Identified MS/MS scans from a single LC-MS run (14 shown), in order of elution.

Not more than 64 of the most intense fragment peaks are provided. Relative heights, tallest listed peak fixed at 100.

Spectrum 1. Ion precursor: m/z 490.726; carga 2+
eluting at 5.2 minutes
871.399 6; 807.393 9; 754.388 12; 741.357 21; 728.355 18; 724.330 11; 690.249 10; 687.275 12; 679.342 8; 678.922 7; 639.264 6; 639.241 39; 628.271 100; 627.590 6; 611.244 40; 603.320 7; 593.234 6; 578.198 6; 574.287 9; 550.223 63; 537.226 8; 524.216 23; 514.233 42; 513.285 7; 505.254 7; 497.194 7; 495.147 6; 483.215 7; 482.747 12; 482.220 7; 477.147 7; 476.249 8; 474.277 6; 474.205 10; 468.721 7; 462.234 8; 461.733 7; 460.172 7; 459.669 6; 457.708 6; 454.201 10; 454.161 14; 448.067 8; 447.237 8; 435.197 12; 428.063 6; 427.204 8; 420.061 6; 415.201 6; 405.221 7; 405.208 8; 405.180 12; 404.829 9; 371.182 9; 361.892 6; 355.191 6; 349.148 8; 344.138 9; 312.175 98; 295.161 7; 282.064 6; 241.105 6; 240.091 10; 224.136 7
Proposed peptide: [Gln->pyro-Glu]-QQLNSDHR (prob. 0.99)
Labelled peaks: [(312.175, "y2"), (427.204, "y3"), (514.233, "y4"), (628.271, "y5"), (741.357, "y6"), (371.182, "y6++"), (611.244, "y5-NH3"), (724.330, "y6-NH3"), (537.226, "b5-NH3"), (454.161, "int. NSDH")]

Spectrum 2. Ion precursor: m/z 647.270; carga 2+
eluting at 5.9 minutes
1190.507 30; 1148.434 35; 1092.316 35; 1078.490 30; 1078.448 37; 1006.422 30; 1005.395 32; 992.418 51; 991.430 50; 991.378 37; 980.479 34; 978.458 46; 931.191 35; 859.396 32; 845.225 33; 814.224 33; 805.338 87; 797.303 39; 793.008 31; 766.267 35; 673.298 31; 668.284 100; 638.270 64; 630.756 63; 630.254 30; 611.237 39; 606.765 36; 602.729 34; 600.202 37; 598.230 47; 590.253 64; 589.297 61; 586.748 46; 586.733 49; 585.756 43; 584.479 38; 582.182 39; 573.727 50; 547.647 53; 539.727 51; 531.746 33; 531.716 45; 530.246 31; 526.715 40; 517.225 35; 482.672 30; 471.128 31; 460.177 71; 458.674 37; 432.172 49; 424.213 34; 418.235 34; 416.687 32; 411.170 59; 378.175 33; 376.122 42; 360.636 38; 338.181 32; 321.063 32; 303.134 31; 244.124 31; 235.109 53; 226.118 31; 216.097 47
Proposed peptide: NTSWHEDYNK (prob. 0.99)
Labelled peaks: [(424.213, "y3"), (668.284, "y5"), (805.338, "y6"), (991.430, "y7"), (1078.448, "y8"), (539.727, "y8++"), (590.253, "y9++"), (216.097, "b2"), (303.134, "b3"), (244.124, "y2-NH3"), (638.270, "p-H2O++")]

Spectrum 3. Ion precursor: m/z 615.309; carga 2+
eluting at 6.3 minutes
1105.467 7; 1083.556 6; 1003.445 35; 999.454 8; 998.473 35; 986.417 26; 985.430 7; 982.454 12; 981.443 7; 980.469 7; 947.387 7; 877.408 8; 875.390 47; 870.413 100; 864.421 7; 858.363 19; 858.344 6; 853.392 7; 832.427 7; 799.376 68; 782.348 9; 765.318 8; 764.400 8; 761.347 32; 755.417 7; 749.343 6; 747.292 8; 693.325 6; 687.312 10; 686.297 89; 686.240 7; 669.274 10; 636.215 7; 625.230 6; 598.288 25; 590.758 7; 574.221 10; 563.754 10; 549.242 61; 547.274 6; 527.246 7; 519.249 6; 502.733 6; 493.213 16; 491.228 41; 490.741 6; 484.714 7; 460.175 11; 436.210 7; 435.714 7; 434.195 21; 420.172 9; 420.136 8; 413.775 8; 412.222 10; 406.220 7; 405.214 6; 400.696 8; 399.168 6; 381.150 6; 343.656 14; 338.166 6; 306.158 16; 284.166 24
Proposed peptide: LIQNYADQHK (prob. 0.99)
Labelled peaks: [(284.166, "y2"), (412.222, "y3"), (527.246, "y4"), (598.288, "y5"), (761.347, "y6"), (875.390, "y7"), (1003.445, "y8"), (858.363, "y7-NH3"), (985.430, "y8-H2O"), (986.417, "y8-NH3"), (519.249, "int. IQNY")]

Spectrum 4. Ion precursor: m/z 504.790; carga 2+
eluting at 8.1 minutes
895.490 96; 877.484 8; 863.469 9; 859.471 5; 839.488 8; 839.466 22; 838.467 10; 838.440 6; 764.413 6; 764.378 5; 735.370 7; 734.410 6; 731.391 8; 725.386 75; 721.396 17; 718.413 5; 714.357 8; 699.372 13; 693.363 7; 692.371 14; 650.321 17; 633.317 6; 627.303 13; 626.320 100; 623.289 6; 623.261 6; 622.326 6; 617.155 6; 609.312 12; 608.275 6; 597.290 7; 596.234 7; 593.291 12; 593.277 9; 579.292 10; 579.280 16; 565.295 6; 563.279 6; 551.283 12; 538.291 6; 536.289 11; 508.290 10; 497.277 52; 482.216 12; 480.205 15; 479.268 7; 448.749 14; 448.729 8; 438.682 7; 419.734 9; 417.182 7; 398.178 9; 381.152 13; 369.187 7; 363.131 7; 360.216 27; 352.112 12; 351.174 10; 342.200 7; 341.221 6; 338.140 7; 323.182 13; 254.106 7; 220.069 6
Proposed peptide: IGLVEHGGVK (prob. 0.99)
Labelled peaks: [(360.216, "y4"), (497.277, "y5"), (626.320, "y6"), (725.386, "y7"), (838.467, "y8"), (419.734, "y8++"), (895.490, "y9"), (877.484, "y9-H2O"), (342.200, "int. LVE"), (351.174, "int. HGGV")]

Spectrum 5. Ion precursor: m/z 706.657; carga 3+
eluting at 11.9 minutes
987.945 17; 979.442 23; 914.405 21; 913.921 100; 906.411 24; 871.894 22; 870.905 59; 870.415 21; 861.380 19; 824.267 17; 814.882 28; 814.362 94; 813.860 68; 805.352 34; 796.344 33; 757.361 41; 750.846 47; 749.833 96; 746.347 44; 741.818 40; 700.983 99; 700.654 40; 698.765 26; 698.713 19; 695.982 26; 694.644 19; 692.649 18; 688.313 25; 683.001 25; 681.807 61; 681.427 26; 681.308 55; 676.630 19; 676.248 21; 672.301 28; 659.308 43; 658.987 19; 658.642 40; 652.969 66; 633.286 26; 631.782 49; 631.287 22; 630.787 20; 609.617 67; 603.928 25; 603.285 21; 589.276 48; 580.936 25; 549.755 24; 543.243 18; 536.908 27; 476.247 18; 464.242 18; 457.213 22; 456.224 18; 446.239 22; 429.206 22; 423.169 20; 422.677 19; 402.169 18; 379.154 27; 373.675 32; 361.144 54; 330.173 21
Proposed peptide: GSFSIQHTYHVDANDRDR (prob. 0.99)
Labelled peaks: [(446.239, "y3"), (746.347, "y6"), (373.675, "y6++"), (861.380, "y7"), (630.787, "y10++"), (681.308, "y11++"), (749.833, "y12++"), (813.860, "y13++"), (870.415, "y14++"), (913.921, "y15++"), (609.617, "y15+++"), (658.642, "y16+++"), (379.154, "b4"), (757.361, "b7"), (422.677, "y7-NH3++"), (672.301, "y11-H2O++"), (805.352, "y13-NH3++"), (361.144, "b4-H2O"), (603.285, "b6-NH3"), (906.411, "b16-NH3++"), (700.654, "p-H2O+++"), (700.983, "p-NH3+++"), (457.213, "int. ANDR"), (476.247, "int. FSIQ"), (631.287, "y10++ 13C"), (681.807, "y11++ 13C"), (814.362, "y13++ 13C")]

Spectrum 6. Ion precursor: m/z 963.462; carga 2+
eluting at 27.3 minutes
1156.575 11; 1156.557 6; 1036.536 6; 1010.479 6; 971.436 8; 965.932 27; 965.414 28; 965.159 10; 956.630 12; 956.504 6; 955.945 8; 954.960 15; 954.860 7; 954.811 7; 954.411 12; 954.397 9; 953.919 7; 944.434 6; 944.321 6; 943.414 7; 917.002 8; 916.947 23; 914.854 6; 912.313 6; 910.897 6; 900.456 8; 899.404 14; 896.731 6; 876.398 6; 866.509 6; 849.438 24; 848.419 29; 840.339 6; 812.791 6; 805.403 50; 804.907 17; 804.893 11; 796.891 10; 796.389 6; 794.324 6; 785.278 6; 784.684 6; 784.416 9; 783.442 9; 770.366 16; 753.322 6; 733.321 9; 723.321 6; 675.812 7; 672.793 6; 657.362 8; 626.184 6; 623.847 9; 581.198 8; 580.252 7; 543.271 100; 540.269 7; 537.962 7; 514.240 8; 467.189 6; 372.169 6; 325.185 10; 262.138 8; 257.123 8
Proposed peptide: TESPVQQEATAQIPDSPK (prob. 0.90)
Labelled peaks: [(543.271, "y5"), (784.416, "y7"), (956.504, "y9"), (1156.575, "y11"), (804.907, "y15++"), (848.419, "y16++"), (514.240, "b5"), (770.366, "b7"), (899.404, "b8"), (796.389, "y15-NH3++"), (753.322, "b7-NH3"), (954.960, "p-NH3++"), (325.185, "int. PVQ"), (796.891, "y15-NH3++ 13C")]

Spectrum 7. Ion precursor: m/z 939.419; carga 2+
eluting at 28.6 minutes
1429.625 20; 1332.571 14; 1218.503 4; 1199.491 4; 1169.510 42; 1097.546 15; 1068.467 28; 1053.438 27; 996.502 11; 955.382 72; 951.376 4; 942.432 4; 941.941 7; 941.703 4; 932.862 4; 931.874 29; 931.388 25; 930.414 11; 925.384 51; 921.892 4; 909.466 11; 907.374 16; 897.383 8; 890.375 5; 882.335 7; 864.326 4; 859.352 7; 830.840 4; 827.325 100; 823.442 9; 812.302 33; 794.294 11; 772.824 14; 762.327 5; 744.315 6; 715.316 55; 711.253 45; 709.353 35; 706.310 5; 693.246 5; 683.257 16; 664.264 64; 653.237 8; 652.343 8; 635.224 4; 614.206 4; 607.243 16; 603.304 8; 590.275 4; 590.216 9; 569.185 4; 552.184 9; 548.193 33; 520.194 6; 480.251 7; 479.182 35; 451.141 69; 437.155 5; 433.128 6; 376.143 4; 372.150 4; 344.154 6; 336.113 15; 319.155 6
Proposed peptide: GSYEDTQTSSLGTASAFR (prob. 0.90)
Labelled peaks: [(480.251, "y4"), (652.343, "y6"), (709.353, "y7"), (909.466, "y9"), (996.502, "y10"), (1097.546, "y11"), (437.155, "b4"), (552.184, "b5"), (653.237, "b6"), (882.335, "b8"), (635.224, "b6-H2O"), (864.326, "b8-H2O"), (951.376, "b9-H2O"), (930.414, "p-H2O++")]
Apparently also in the isolation window: YGDDPYTLQYGQC[Carbamidomethyl]GDK, charge 2, m/z 940.38; its peaks: y3 319.155, b3 336.113, b4 451.141, b5 548.193, y5 607.243, y6 664.264, b6 711.253, b7 812.302, y7 827.325, b8 925.384, y8 955.382, b9 1053.438, y9 1068.467, y10 1169.510, y11 1332.571, y12 1429.625

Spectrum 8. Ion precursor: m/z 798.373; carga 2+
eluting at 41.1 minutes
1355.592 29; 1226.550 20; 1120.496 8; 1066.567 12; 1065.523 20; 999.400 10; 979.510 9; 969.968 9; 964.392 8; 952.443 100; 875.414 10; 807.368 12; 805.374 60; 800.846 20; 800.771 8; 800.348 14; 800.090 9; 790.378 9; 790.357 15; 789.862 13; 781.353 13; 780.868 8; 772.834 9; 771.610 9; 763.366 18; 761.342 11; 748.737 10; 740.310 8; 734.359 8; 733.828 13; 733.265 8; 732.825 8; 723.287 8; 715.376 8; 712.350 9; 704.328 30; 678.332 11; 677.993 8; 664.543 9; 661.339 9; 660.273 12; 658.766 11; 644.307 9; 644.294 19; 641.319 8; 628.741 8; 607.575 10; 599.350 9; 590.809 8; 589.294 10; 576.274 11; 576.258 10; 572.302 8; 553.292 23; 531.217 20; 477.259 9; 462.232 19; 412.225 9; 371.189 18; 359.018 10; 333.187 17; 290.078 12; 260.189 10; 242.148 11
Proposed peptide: LQEC[Carbamidomethyl]IFTQNEWK (prob. 0.99)
Labelled peaks: [(333.187, "y2"), (462.232, "y3"), (576.274, "y4"), (704.328, "y5"), (805.374, "y6"), (952.443, "y7"), (1065.523, "y8"), (242.148, "b2"), (371.189, "b3"), (531.217, "b4"), (644.307, "b5"), (732.825, "y11-H2O++"), (789.862, "p-NH3++"), (790.357, "p-NH3++ 13C")]

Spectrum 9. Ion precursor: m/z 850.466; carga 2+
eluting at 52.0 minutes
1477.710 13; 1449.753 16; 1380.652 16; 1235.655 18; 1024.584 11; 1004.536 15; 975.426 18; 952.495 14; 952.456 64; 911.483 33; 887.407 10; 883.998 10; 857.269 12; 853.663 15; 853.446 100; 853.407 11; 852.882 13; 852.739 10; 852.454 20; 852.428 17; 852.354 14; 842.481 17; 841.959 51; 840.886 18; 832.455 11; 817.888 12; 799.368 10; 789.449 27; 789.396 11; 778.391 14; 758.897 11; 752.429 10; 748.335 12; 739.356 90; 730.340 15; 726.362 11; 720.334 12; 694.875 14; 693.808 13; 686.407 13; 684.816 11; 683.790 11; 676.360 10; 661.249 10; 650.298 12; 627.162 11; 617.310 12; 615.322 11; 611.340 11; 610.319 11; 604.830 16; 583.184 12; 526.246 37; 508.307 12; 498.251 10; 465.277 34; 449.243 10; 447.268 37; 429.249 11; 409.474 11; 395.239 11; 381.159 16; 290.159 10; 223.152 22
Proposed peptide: HITLPNLTNTSLTFK (prob. 0.90)
Labelled peaks: [(508.307, "y4"), (911.483, "y8"), (1024.584, "y9"), (1235.655, "y11"), (465.277, "b4"), (676.360, "b6"), (789.449, "b7"), (395.239, "b7++"), (1004.536, "b9"), (447.268, "b4-H2O"), (694.875, "b13-H2O++"), (223.152, "a2"), (841.959, "p-NH3++")]

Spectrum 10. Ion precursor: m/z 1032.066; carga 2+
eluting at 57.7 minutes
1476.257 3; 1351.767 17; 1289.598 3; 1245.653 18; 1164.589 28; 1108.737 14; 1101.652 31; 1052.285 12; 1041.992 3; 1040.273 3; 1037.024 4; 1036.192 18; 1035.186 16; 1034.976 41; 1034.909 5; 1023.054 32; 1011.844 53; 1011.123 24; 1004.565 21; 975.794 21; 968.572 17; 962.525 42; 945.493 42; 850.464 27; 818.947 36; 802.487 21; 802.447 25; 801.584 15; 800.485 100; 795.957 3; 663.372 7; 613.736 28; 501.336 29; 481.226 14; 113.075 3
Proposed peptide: TVNLGLNHLDSVPTTLGALK (prob. 0.90)
Labelled peaks: [(501.336, "y5"), (800.485, "y8"), (1351.767, "y13"), (962.525, "b9"), (1164.589, "b11"), (968.572, "y10-H2O"), (945.493, "b9-NH3"), (1245.653, "b12-H2O"), (1023.054, "p-H2O++")]

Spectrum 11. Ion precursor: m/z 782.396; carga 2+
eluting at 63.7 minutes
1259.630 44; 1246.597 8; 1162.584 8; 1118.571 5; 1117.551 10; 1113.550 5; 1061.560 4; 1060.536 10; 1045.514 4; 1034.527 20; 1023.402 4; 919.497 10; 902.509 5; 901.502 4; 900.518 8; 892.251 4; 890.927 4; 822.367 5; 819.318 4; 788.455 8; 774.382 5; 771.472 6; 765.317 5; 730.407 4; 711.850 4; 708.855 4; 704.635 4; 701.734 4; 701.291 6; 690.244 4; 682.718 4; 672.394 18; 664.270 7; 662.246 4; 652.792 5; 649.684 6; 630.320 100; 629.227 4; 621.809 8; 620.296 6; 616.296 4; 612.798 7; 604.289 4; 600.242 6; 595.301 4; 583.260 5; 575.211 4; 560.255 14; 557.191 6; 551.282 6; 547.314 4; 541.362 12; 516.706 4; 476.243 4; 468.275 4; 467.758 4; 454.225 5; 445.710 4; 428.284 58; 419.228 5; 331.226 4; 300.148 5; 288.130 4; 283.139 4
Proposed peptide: FGLEGC[Carbamidomethyl]EVMIPALK (prob. 0.99)
Labelled peaks: [(331.226, "y3"), (428.284, "y4"), (541.362, "y5"), (672.394, "y6"), (771.472, "y7"), (900.518, "y8"), (1060.536, "y9"), (1117.551, "y10"), (1246.597, "y11"), (708.855, "y13++"), (664.270, "b6"), (1023.402, "b9")]

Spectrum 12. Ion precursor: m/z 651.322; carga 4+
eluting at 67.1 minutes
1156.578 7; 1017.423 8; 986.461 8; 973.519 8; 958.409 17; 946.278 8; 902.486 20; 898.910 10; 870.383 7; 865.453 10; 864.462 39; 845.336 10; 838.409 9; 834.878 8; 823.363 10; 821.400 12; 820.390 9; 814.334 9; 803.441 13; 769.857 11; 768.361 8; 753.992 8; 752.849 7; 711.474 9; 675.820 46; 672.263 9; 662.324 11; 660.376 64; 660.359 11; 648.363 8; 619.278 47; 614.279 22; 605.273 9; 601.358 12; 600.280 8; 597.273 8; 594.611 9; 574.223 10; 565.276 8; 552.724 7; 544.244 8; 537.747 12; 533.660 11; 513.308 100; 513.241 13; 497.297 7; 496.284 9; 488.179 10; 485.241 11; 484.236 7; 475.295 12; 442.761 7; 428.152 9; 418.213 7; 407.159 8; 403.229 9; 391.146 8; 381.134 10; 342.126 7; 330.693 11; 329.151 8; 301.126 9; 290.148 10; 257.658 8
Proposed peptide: HDLFTPEPHYIPGYAGFFPQLR (prob. 0.90)
Labelled peaks: [(513.308, "y4"), (660.376, "y5"), (330.693, "y5++"), (864.462, "y7"), (513.241, "b4"), (537.747, "b9++"), (619.278, "b10++"), (675.820, "b11++"), (752.849, "b13++"), (496.284, "y4-NH3")]

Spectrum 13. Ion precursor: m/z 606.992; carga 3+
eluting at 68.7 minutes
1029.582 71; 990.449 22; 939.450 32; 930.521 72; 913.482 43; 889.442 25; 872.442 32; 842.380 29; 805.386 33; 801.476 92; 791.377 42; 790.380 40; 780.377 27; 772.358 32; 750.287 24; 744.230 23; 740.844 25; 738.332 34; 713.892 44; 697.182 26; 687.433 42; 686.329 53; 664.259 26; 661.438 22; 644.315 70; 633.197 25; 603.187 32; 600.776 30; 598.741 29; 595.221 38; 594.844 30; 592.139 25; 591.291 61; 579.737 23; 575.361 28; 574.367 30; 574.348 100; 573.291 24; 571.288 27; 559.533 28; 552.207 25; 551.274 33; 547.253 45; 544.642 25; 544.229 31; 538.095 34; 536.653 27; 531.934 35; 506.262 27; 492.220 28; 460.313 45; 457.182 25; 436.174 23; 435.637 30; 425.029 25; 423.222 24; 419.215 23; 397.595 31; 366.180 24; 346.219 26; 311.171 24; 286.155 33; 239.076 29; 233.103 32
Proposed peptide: WVAQTGFVENINSILK (prob. 0.90)
Labelled peaks: [(460.313, "y4"), (574.348, "y5"), (687.433, "y6"), (801.476, "y7"), (930.521, "y8"), (1029.582, "y9"), (286.155, "b2"), (790.380, "b7"), (889.442, "b8"), (913.482, "y8-NH3"), (772.358, "b7-H2O"), (872.442, "b8-NH3")]

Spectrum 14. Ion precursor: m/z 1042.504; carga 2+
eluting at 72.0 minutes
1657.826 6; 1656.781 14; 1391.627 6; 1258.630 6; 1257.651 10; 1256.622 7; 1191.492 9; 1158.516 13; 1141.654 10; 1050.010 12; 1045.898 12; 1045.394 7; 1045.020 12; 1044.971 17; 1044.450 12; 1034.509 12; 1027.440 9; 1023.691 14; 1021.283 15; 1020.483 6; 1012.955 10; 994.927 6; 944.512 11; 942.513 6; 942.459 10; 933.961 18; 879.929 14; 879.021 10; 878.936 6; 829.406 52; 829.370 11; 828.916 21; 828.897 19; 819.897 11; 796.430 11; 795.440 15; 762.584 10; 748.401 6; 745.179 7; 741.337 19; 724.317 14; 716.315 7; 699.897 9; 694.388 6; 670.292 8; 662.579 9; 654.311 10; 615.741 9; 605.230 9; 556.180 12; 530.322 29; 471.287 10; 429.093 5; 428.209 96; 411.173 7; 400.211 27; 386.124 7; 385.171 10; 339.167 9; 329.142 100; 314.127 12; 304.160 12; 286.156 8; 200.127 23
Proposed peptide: AEQVPESSDSLFTYLIER (prob. 0.90)
Labelled peaks: [(304.160, "y2"), (530.322, "y4"), (1256.622, "y10"), (1656.781, "y14"), (828.916, "y14++"), (942.459, "y16++"), (329.142, "b3"), (428.209, "b4"), (654.311, "b6"), (741.337, "b7"), (1391.627, "b13"), (286.156, "y2-H2O"), (400.211, "y3-NH3"), (819.897, "y14-H2O++"), (933.961, "y16-NH3++"), (724.317, "b7-NH3")]

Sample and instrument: The study asks how antifreeze protein III (AFP III) protects cynomolgus macaque sperm during cryopreservation. Sperm proteomes of three groups were compared: fresh sperm, sperm frozen-thawed without AFP III, and sperm frozen-thawed with 0.1 µg/ml AFP III. Sample conditions: organism: Macaca fascicularis; material: sperm. Enzyme: trypsin. Data were collected on timsTOF Pro.